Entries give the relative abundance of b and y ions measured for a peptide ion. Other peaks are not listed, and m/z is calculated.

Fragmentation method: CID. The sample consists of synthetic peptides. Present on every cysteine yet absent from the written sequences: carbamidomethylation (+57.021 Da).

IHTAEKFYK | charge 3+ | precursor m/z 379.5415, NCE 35
886.47 | 9 <y_7>
827.44 | 3 <b_7>
785.42 | 23 <y_6>
714.38 | 42 <y_5>
680.37 | 21 <b_6>
585.34 | 41 <y_4>
552.28 | 89 <b_5>
512.27 | 1000 <y_8++>
495.76 | 197 <b_8++>
457.24 | 222 <y_3>
443.74 | 621 <y_7++>
423.24 | 70 <b_4>
414.22 | 22 <b_7++>
393.21 | 22 <y_6++>
357.69 | 22 <y_5++>
352.20 | 29 <b_3>
340.69 | 14 <b_6++>
310.18 | 61 <y_2>
293.17 | 122 <y_4++>
276.64 | 9 <b_5++>
251.15 | 326 <b_2>
229.13 | 52 <y_3++>
212.12 | 1 <b_4++>
147.11 | 39 <y_1>
126.08 | 1 <b_2++>

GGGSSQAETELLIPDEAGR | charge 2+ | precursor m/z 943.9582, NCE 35
1712.80 | 6 <b_18>
1655.78 | 5 <b_17>
1628.81 | 3 <y_15>
1584.74 | 4 <b_16>
1541.78 | 4 <y_14>
1455.70 | 4 <b_15>
1413.72 | 26 <y_13>
1342.68 | 21 <y_12>
1340.67 | 7 <b_14>
1243.62 | 545 <b_13>
1213.64 | 44 <y_11>
1130.53 | 155 <b_12>
1112.59 | 100 <y_10>
1017.45 | 36 <b_11>
983.55 | 45 <y_9>
915.45 | 83 <y_18++>
904.36 | 42 <b_10>
870.47 | 89 <y_8>
858.43 | 101 <y_16++>
775.32 | 18 <b_9>
771.39 | 18 <y_14++>
757.38 | 267 <y_7>
707.36 | 9 <y_13++>
674.27 | 23 <b_8>
671.85 | 8 <y_12++>
644.30 | 1000 <y_6>
607.32 | 5 <y_11++>
547.25 | 16 <y_5>
545.23 | 10 <b_7>
492.28 | 5 <y_9++>
474.19 | 7 <b_6>
432.22 | 58 <y_4>
346.14 | 2 <b_5>
303.18 | 14 <y_3>

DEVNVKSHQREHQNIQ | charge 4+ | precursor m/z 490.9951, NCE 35
924.46 | 1 <y_7>
909.44 | 1 <b_8>
851.41 | 39 <b_14++>
809.41 | 1 <y_13++>
794.38 | 7 <b_13++>
772.38 | 1 <b_7>
768.36 | 1 <y_6>
752.39 | 3 <y_12++>
730.36 | 16 <b_12++>
702.86 | 2 <y_11++>
685.35 | 1 <b_6>
661.83 | 1 <b_11++>
639.32 | 9 <y_5>
638.81 | 6 <y_10++>
615.98 | 26 <y_15+++>
605.63 | 1000 <b_15+++>
595.29 | 8 <y_9++>
572.97 | 887 <y_14+++>
567.94 | 276 <b_14+++>
557.26 | 6 <b_5>
539.95 | 96 <y_13+++>
529.93 | 26 <b_13+++>
526.77 | 6 <y_8++>
519.25 | 4 <b_9++>
502.26 | 8 <y_4>
501.93 | 8 <y_12+++>
468.91 | 8 <y_11+++>
462.74 | 17 <y_7++>
458.19 | 21 <b_4>
441.55 | 4 <b_11+++>
426.21 | 28 <y_10+++>
397.20 | 2 <y_9+++>
386.70 | 1 <b_7++>
384.69 | 1 <y_6++>
374.20 | 2 <y_3>
344.15 | 7 <b_3>
343.18 | 1 <b_6++>
260.16 | 11 <y_2>
245.08 | 80 <b_2>
147.08 | 35 <y_1>

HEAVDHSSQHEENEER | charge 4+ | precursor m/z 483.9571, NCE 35
1244.51 | 1 <y_10>
1157.48 | 1 <y_9>
1070.45 | 7 <y_8>
991.42 | 48 <b_9>
942.39 | 44 <y_7>
863.36 | 7 <b_8>
833.86 | 1 <y_14++>
815.33 | 25 <b_14++>
805.33 | 234 <y_6>
798.34 | 8 <y_13++>
776.33 | 7 <b_7>
750.81 | 46 <b_13++>
748.80 | 44 <y_12++>
693.79 | 29 <b_12++>
691.29 | 66 <y_11++>
689.30 | 25 <b_6>
676.29 | 522 <y_5>
629.27 | 39 <b_11++>
622.76 | 1000 <y_10++>
579.24 | 273 <y_9++>
564.74 | 174 <b_10++>
556.24 | 347 <y_14+++>
552.24 | 518 <b_5>
547.25 | 435 <y_4>
532.56 | 116 <y_13+++>
500.87 | 140 <b_13+++>
499.54 | 47 <y_12+++>
496.22 | 117 <b_9++>
471.70 | 170 <y_7++>
462.86 | 294 <b_12+++>
461.20 | 402 <y_11+++>
437.21 | 65 <b_4>
433.20 | 96 <y_3>
432.19 | 40 <b_8++>
419.85 | 565 <b_11+++>
415.51 | 54 <y_10+++>
403.17 | 48 <y_6++>
388.67 | 130 <b_7++>
386.50 | 25 <y_9+++>
376.83 | 263 <b_10+++>
357.49 | 4 <y_8+++>
345.15 | 309 <b_6++>
338.15 | 44 <b_3>
331.15 | 169 <b_9+++>
314.80 | 4 <y_7+++>
304.16 | 597 <y_2>
288.46 | 2 <b_8+++>
276.62 | 1 <b_5++>
274.13 | 13 <y_4++>
267.11 | 188 <b_2>
259.45 | 8 <b_7+++>
230.44 | 1 <b_6+++>
219.11 | 3 <b_4++>
175.12 | 139 <y_1>
169.58 | 1 <b_3++>
152.58 | 1 <y_2++>

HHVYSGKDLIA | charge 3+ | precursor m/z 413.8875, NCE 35
924.43 | 3 <b_8>
866.46 | 6 <y_8>
809.41 | 3 <b_7>
703.40 | 130 <y_7>
681.31 | 10 <b_6>
624.29 | 18 <b_5>
616.37 | 43 <y_6>
575.80 | 1000 <b_10++>
559.34 | 10 <y_5>
537.26 | 52 <b_4>
519.26 | 176 <b_9++>
483.27 | 9 <y_9++>
462.72 | 21 <b_8++>
433.73 | 21 <y_8++>
405.21 | 113 <b_7++>
374.19 | 89 <b_3>
352.20 | 42 <y_7++>
341.16 | 5 <b_6++>
316.22 | 8 <y_3>
312.65 | 78 <b_5++>
280.18 | 1 <y_5++>
275.13 | 47 <b_2>
269.13 | 142 <b_4++>
203.14 | 11 <y_2>